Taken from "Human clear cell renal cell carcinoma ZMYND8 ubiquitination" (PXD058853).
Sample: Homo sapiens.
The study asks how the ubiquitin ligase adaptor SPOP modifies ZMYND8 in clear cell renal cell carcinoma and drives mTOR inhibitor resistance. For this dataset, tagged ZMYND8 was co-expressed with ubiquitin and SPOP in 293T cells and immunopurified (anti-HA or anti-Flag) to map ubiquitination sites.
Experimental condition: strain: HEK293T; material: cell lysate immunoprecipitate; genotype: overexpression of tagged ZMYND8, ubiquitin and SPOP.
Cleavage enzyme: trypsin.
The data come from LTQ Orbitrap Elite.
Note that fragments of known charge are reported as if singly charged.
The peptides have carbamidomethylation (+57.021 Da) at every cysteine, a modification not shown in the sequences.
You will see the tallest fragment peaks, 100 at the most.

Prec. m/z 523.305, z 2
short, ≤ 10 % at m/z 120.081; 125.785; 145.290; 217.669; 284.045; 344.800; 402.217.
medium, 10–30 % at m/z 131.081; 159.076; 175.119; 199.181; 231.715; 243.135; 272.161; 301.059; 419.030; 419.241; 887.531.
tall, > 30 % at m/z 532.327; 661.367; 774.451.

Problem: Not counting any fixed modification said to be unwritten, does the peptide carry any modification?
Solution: No, nothing to report.

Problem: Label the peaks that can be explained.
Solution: 120.081 [immonium F], 131.081 [a2+], 159.076 [b2+], 175.119 [y1+], 243.135 [internal-LE], 272.161 [b3+], 402.217 [y3-NH3+], 419.241 [y3+], 532.327 [y4+], 661.367 [y5+], 774.451 [y6+], 887.531 [y7+]

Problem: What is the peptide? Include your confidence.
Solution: SAILEIPFR (prob. 99%)

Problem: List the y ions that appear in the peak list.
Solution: y1, y3, y4, y5, y6 and y7.

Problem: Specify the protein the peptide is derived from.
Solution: Bifunctional polynucleotide phosphatase/kinase (PNKP, Q96T60), residues 496 to 504.